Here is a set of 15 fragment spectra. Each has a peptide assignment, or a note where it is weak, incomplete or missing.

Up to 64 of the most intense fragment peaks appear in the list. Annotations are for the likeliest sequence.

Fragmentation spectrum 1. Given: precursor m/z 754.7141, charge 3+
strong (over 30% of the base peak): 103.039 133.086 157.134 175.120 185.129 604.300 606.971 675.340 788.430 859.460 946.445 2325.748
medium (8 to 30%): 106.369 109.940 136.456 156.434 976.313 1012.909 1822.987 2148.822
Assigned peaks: y1 +R at 175.120, y5 at 604.300, y6 +A at 675.340, y7 +L at 788.430, y8 +A at 859.460, b2 +AL at 185.129, a2 at 157.134
Best candidate: ALITDASDADM[Oxidation]AVLALAENVSR (90%)

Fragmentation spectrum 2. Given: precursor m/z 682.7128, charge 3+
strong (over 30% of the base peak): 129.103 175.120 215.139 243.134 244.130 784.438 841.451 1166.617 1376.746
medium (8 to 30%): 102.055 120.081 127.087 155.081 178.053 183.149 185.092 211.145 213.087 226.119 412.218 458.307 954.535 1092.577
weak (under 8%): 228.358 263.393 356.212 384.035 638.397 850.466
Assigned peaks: y1 +R at 175.120, y4 +ALV at 458.307, y7 +PND at 784.438, y8 +G at 841.451, y9 +I at 954.535, y11 +PD at 1166.617, y13 +PI at 1376.746, b2 +IE at 243.134, b3 +L at 356.212, b10 at 1092.577, y8-H2O^2+ at 412.218, a2 at 215.139, internal-GP-CO at 127.087, internal-GP at 155.081, internal-PI-CO at 183.149, internal-PD-CO at 185.092, internal-PI at 211.145, internal-PD at 213.087, internal-DK at 244.130, immonium E at 102.055
Best candidate: IELADKPIPDIGPNDALVR (99%)

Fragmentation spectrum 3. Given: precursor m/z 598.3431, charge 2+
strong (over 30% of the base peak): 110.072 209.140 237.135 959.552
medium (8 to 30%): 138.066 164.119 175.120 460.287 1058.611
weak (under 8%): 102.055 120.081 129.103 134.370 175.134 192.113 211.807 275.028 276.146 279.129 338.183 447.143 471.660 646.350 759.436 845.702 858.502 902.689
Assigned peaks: y1 +R at 175.120, y4 +TAI at 460.287, y6 +AD at 646.350, y7 +L at 759.436, y8 +V at 858.502, y9 +T at 959.552, y10 +V at 1058.611, b2 +HV at 237.135, b3 +T at 338.183, a2 at 209.140, immonium H at 110.072
Best candidate: HVTVLADTAIR (99%)

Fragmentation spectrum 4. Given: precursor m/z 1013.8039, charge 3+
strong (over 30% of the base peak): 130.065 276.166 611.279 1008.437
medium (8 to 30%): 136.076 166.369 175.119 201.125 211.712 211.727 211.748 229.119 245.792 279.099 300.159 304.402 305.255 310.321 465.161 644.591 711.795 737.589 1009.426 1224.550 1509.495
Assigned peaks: y1 +R at 175.119, y2 +T at 276.166, y5 +GYD at 611.279, y9 at 1008.437, b2 +VE at 229.119, b3 +A at 300.159, a2 at 201.125, internal-YD at 279.099, internal-YDAD at 465.161, immonium Y at 136.076
Best candidate: VEASAGGTQGPWTVIYDADLPGQDGYDTR (60%)

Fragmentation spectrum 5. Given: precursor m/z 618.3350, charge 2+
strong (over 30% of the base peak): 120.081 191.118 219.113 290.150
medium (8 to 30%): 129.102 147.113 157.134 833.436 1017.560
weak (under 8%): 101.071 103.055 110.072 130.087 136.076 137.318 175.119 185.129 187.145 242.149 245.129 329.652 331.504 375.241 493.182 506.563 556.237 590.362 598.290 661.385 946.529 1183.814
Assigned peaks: y1 +K at 147.113, y7 at 661.385, y9 +GD at 833.436, y10 +I at 946.529, y11 +A at 1017.560, b2 +FA at 219.113, b3 +A at 290.150, y1-H2O at 129.102, y1-NH3 at 130.087, a2 at 191.118, internal-AI-CO at 157.134, internal-AI at 185.129, internal-AIG at 242.149, immonium F at 120.081
Best candidate: FAAIGDAGTTAIK (99%)

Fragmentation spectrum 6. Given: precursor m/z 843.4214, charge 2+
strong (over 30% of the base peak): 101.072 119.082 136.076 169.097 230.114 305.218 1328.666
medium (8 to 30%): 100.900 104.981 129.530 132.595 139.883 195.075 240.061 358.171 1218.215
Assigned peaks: y14 at 1328.666, b2 +TQ at 230.114, b3 +Q at 358.171, immonium Q at 101.072, immonium Y at 136.076
Best candidate: TQQPAYAGAGNAPNLGR (60%)

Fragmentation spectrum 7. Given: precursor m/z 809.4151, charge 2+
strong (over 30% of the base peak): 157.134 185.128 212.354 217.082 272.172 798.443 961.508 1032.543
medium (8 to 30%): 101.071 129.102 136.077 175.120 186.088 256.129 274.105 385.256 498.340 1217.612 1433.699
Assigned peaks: y1 +R at 175.120, y2 +P at 272.172, y3 +L at 385.256, y4 +I at 498.340, y7 +AND at 798.443, y8 +Y at 961.508, y9 +A at 1032.543, y11 +GQ at 1217.612, y13 +SE at 1433.699, b2 +AI at 185.128, a2 at 157.134, internal-GQ at 186.088, internal-SE at 217.082, internal-SEG at 274.105, immonium Q at 101.071, immonium Y at 136.077
Best candidate: AISEGQAYANDILPR (99%)

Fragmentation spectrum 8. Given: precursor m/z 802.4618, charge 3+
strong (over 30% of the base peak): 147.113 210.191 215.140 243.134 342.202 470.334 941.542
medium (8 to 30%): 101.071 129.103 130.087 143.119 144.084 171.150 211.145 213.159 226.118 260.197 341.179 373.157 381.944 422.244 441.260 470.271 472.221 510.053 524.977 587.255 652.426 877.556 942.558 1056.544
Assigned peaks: y1 +K at 147.113, y2 +I at 260.197, y4 +PL at 470.334, y8 at 941.542, b2 +IE at 243.134, b3 +V at 342.202, y1-H2O at 129.103, y1-NH3 at 130.087, y8-CH4SO at 877.556, a2 at 215.140, internal-PL at 211.145, internal-VL at 213.159, internal-PQ at 226.118, internal-PQM[Oxidation] at 373.157, internal-PQM[Oxidation]V at 472.221, immonium Q at 101.071
Best candidate: IEVVGPSVVLSGIVDPQM[Oxidation]VPLIK (90%)

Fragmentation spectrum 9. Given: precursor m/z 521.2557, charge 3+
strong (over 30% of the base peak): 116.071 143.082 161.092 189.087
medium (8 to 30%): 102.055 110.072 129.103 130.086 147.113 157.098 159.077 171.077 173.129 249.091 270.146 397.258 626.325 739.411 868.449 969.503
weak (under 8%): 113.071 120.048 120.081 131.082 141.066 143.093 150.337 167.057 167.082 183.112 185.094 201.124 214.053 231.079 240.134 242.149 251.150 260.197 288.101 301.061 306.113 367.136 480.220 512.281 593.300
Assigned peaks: y1 +K at 147.113, y2 +L at 260.197, y3 +H at 397.258, y4 +D at 512.281, y5 +N at 626.325, y6 +L at 739.411, y7 +E at 868.449, y8 +T at 969.503, b2 +ST at 189.087, y1-H2O at 129.103, y1-NH3 at 130.086, b2-H2O at 171.077, b3-H2O at 270.146, a2 at 161.092, internal-GT-CO at 131.082, internal-GT-H2O at 141.066, internal-VG at 157.098, internal-GT at 159.077, internal-TV-CO at 173.129, internal-TV-H2O at 183.112, internal-TV at 201.124, internal-TM[Oxidation]-H2O at 231.079, internal-TM[Oxidation] at 249.091, internal-HL at 251.150, internal-GTM[Oxidation]-H2O at 288.101, internal-GTM[Oxidation] at 306.113, internal-NDH at 367.136, internal-LNDH at 480.220, immonium E at 102.055, immonium H at 110.072
Best candidate: STVGTM[Oxidation]TELNDHLK (99%)

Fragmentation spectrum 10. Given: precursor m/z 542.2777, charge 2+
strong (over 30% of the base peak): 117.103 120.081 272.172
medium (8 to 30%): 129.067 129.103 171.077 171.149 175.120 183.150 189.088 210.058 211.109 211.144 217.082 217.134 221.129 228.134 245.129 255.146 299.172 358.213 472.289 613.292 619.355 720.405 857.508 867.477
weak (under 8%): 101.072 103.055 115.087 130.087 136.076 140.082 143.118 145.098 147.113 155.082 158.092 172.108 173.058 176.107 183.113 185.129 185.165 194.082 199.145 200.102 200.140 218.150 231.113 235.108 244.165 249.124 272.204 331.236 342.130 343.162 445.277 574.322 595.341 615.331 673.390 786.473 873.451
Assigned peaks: y1 +R at 175.120, y2 +P at 272.172, y4 +TV at 472.289, y5 +F at 619.355, y6 +T at 720.405, y7 +F at 867.477, b2 +TD at 217.082, y1-NH3 at 158.092, y2-NH3 at 255.146, y4-NH3^2+ at 228.134, a2 at 189.088, internal-FT-CO at 221.129, internal-FT-H2O at 231.113, internal-FT at 249.124, immonium F at 120.081
Best candidate: TDFTFTVPR (99%)

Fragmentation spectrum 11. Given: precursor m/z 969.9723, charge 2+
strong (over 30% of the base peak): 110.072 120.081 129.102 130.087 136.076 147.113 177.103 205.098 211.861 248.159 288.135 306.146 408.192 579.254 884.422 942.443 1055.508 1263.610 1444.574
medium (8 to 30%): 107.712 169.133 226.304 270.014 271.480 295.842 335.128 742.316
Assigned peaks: y1 +K at 147.113, y2 +T at 248.159, y3 +C[Carbamidomethyl] at 408.192, y5 +GN at 579.254, y6 +Y at 742.316, y8 +SL at 942.443, y9 +L at 1055.508, y11 +HA at 1263.610, b2 +GF at 205.098, b3 +T at 306.146, b8 at 884.422, y1-H2O at 129.102, y1-NH3 at 130.087, b3-H2O at 288.135, a2 at 177.103, immonium H at 110.072, immonium F at 120.081, immonium Y at 136.076
Best candidate: GFTLQEHALSLYGNC[Carbamidomethyl]TK (99%)

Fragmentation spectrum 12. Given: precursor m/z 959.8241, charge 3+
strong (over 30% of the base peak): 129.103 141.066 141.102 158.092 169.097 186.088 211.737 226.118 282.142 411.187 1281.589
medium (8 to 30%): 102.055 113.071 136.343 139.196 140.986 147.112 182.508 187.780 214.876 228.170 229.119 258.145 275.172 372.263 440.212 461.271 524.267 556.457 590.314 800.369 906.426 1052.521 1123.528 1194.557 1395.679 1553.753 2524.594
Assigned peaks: y1 +K at 147.112, y2 +Q at 275.172, y4 +SV at 461.271, y5 +E at 590.314, y9 at 1052.521, y10 +A at 1123.528, y11 +A at 1194.557, y12 +S at 1281.589, b2 +NA at 186.088, y1-H2O at 129.103, y2-NH3 at 258.145, a2 at 158.092, internal-PAG at 226.118, immonium E at 102.055
Best candidate: NAPAGSESTVAIVKSAISAANNAYESVQK (90%)

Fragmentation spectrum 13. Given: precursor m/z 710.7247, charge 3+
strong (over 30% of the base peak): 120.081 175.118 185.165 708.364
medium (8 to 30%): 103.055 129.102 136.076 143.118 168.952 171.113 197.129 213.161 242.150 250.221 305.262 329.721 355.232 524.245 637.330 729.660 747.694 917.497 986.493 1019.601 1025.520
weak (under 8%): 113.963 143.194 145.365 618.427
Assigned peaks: y1 +R at 175.118, y4 +YAD at 524.245, y5 +L at 637.330, y6 +A at 708.364, b2 +GL at 171.113, b3 +A at 242.150, b4 +L at 355.232, a2 at 143.118, immonium F at 120.081, immonium Y at 136.076
Best candidate: GLALLKDEPPAAFVALYADR (90%)

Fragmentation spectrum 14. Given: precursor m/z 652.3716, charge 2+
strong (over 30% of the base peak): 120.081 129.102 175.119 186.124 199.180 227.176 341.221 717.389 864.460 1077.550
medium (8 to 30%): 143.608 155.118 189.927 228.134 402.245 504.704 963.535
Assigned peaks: y1 +R at 175.119, y3 +QV at 402.245, y6 +SLD at 717.389, y7 +F at 864.460, y8 +V at 963.535, y9 +N at 1077.550, b2 +IL at 227.176, b3 +N at 341.221, a2 at 199.180, internal-LN at 228.134, immonium F at 120.081
Best candidate: ILNVFSLDQVR (99%)

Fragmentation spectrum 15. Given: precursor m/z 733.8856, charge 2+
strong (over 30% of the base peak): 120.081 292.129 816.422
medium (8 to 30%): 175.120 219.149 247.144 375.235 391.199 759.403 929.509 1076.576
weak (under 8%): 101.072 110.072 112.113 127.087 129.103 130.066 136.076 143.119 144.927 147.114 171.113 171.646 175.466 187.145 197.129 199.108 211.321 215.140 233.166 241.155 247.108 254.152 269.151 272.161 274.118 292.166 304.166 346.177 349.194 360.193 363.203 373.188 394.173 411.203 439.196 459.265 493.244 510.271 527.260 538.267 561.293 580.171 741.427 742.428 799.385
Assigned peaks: y1 +R at 175.120, y3 +SI at 375.235, y5 +AD at 561.293, y7 +PT at 759.403, y8 +G at 816.422, y9 +I at 929.509, y10 +F at 1076.576, b3 +SGF at 292.129, b4 +V at 391.199, b5 +F at 538.267, y8-NH3 at 799.385, b3-H2O at 274.118, b4-H2O at 373.188, a4 at 363.203, a5 at 510.271, internal-IG-CO at 143.119, internal-IG at 171.113, internal-PT at 199.108, internal-FV-CO at 219.149, internal-FV at 247.144, internal-GFV at 304.166, immonium F at 120.081
Best candidate: SGFVFIGPTADSIR (99%)

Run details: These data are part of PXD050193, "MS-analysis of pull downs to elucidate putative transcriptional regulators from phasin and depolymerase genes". Species sampled: Cupriavidus necator H16. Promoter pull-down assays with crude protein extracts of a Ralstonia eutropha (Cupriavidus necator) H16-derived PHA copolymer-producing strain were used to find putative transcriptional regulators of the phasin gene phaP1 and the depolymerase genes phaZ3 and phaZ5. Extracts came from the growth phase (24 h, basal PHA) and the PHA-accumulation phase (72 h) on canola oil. The digest was prepared with trypsin. Acquisition instrument: Q Exactive HF. Charge deconvolution was applied to those fragments whose charge was readable.